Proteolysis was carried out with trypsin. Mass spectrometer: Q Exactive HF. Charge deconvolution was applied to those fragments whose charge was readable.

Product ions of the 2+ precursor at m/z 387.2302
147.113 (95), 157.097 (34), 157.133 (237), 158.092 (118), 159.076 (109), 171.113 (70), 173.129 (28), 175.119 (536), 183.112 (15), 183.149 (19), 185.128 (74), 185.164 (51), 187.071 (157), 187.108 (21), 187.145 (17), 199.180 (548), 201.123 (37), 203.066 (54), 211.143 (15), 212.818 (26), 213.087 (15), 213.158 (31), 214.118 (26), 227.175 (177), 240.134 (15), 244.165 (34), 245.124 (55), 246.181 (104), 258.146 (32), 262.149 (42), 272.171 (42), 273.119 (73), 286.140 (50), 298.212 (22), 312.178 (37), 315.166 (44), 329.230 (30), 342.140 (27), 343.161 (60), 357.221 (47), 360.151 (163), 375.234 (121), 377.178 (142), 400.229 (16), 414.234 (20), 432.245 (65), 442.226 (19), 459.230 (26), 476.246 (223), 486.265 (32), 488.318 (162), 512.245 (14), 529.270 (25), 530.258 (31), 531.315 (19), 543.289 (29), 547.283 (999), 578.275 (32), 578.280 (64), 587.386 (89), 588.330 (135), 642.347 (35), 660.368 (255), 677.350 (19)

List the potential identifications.
LLAVSDR [85%]

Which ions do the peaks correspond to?
157.133 int LA-CO, 158.092 y1-NH3, 171.113 int AV, 175.119 y1, 185.128 int LA, 187.108 int VS, 199.180 a2, 203.066 int SD, 227.175 b2, 240.134 int AVS-H2O, 258.146 int AVS, 273.119 y2-NH3, 298.212 b3, 360.151 y3-NH3, 377.178 y3, 476.246 y4, 529.270 y5-H2O, 530.258 y5-NH3, 547.283 y5, 660.368 y6